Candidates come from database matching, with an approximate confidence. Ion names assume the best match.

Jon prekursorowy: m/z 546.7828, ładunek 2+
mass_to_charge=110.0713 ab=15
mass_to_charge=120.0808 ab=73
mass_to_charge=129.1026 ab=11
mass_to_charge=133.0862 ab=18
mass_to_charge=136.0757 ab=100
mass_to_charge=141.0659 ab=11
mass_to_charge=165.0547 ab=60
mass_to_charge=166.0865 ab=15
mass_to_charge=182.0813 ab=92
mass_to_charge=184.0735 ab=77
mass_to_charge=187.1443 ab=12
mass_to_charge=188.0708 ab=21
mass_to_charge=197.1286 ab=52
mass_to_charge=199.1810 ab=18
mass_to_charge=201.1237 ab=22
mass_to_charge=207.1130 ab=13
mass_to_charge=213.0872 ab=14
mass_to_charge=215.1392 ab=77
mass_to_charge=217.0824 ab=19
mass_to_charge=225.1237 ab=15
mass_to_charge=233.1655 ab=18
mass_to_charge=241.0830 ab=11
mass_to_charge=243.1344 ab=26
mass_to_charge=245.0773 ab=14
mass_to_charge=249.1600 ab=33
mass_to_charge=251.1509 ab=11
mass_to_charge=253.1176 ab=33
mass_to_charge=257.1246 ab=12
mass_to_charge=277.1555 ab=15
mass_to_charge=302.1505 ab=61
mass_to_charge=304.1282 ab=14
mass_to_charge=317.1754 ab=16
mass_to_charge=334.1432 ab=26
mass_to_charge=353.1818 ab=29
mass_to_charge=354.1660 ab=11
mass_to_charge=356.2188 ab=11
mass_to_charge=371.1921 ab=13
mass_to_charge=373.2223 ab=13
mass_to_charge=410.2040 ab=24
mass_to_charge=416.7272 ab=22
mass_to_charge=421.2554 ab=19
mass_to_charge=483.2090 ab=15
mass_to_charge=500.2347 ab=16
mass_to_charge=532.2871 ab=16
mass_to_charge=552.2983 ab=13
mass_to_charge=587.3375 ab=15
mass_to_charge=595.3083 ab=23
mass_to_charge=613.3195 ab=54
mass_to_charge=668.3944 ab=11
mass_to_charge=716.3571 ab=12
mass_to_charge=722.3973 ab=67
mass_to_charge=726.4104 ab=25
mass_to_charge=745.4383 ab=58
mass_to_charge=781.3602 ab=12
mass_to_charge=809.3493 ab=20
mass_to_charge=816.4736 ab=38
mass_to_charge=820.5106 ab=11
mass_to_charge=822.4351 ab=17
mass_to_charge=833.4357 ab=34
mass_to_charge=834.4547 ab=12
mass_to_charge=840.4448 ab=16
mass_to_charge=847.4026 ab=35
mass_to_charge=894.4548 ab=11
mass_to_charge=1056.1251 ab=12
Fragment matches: [(182.0813, "y1+ +Y"), (253.1176, "y2+ +A"), (371.1921, "b3+ +QEL"), (500.2347, "b4+ +E"), (613.3195, "b5+ +L"), (840.4448, "b7+ +LN"), (241.0830, "b2-NH3+"), (353.1818, "b3-H2O+"), (354.1660, "b3-NH3+"), (483.2090, "b4-NH3+"), (595.3083, "b5-H2O+"), (822.4351, "b7-H2O+"), (894.4548, "b8-NH3+"), (356.2188, "int. LEL"), (136.0757, "immonium Y")]
First choice: QELELLNAY
ID confidence: 99%
Mods: none
Molecular formula: C49H77N11O17
Calculated monoisotopic mass: 1091.5499 Da
Precursor error: +1.1 ppm
Share of listed intensity explained: 26%
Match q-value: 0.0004
Protein's organism: Homo sapiens
Measured neutral mass: 1091.551 Da
Stretches of unproven order: Q1-L3, L6-N7

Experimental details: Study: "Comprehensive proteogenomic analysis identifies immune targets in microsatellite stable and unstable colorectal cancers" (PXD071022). The sample material stems from Homo sapiens. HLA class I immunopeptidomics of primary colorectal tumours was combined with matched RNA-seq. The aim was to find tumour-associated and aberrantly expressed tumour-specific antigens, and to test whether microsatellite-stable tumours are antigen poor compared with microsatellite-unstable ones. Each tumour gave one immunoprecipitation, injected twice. Sample details: material: primary tumor tissue (large intestine); clinical group: colorectal adenocarcinoma; extract: HLA class I peptides (W6/32 immunoprecipitation). Enzyme field: none; sample not digested. Acquired on Orbitrap Ascend.